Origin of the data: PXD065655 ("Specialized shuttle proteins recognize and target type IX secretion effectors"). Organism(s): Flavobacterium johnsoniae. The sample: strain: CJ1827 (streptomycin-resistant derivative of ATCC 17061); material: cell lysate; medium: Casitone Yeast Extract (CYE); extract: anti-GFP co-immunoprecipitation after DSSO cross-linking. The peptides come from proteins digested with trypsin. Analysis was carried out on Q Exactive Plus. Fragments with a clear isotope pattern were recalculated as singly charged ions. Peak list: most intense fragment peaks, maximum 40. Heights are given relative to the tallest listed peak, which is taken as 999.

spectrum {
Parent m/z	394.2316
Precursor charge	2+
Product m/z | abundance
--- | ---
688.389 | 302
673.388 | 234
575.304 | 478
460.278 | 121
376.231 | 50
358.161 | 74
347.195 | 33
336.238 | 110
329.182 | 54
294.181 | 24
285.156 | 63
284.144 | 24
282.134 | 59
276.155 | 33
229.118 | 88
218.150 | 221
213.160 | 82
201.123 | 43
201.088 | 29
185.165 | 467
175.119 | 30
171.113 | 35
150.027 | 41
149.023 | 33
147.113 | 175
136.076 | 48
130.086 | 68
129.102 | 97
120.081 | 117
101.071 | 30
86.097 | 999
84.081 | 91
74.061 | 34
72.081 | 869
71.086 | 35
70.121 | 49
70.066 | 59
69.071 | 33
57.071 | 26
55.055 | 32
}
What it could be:
1) VLDLEAK (prob. 0.99)
Theoretical neutral mass: 786.4487 Da
Precursor error: -0.1 ppm
Share of listed intensity explained: 78%
Source protein: Glutamine--fructose-6-phosphate aminotransferase [isomerizing] (glmS, A0A1M5R4V5)
Measured neutral mass: 786.449 Da
Fragment assignments: 147.113: y1 +K; 218.150: y2 +A; 347.195: y3 +E; 460.278: y4 +L; 575.304: y5 +D; 688.389: y6 +L; 213.160: b2 +VL; 129.102: y1-H2O; 130.086: y1-NH3; 201.123: y2-NH3; 329.182: y3-H2O; 185.165: a2; 201.088: internal EA; 229.118: internal LD; 358.161: internal DLE; 72.081: V immonium; 84.081: K-NH3 immonium; 86.097: L/I immonium